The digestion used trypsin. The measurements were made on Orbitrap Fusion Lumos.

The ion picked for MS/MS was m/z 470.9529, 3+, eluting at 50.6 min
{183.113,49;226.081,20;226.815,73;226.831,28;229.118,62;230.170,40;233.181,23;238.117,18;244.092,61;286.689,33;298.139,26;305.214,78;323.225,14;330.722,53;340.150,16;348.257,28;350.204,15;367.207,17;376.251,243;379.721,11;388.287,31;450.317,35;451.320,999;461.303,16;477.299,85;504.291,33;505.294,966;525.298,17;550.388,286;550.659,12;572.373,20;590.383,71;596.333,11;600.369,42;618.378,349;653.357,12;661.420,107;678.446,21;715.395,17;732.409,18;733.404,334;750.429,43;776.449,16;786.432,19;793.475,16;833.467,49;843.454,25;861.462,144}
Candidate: [+304.2071]-AEIDQVK[+304.2071] (prob. 99%)
PTMs: a TMTpro tag on the N-terminus and a TMTpro tag on K7
Calculated monoisotopic mass: 1409.8375 Da
Mass error: -0.5 ppm
Bonds covered: 6 of 6
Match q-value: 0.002
Annotated peaks: 451.320 = y1; 550.388 = y2; 678.446 = y3; 793.475 = y4; 376.251 = b1; 505.294 = b2; 618.378 = b3; 733.404 = b4; 861.462 = b5; 661.420 = y3-NH3; 776.449 = y4-NH3; 600.369 = b3-H2O; 715.395 = b4-H2O; 843.454 = b5-H2O; 348.257 = a1; 477.299 = a2; 590.383 = a3; 833.467 = a5; 229.118 = internal-ID; 244.092 = internal-DQ; 305.214 = whole tag